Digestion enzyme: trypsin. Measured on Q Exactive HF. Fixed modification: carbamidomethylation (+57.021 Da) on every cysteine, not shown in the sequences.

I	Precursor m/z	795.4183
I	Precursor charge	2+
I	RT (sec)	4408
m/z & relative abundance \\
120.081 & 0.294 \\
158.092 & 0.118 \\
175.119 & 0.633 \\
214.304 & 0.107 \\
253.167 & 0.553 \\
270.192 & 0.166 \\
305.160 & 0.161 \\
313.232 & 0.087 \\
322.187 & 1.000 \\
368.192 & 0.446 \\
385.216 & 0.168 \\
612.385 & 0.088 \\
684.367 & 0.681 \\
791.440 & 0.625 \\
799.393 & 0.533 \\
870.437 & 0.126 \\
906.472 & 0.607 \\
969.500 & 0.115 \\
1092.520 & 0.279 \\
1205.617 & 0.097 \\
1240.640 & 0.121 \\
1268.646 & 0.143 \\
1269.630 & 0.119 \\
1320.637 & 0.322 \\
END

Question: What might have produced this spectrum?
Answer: LRDIADDAVLGEFR - confident, 99%

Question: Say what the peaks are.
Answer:
imm. F 120.08
y(1)-NH3 158.09
y(1) 175.12
b(2)-NH3 253.17
b(2) 270.19
y(2)-NH3 305.16
y(2) 322.19
b(3)-NH3 368.19
b(3) 385.22
b(6) 684.37
y(7) 791.44
b(7) 799.39
b(8) 870.44
y(8) 906.47
b(9) 969.50
y(10) 1092.52
y(11) 1205.62
b(12) 1268.65
y(12) 1320.64

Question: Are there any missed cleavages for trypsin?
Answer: Missed cleavage count: 1; located after R2.

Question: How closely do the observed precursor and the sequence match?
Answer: Calculated m/z: 795.4177; error: +0.7 ppm.

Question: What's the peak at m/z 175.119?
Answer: Ion: y(1). m/z: 175.119. Corresponds to the last residue (R), charge 1+.

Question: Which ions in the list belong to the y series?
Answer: y1, y2, y7, y8, y10, y11 and y12.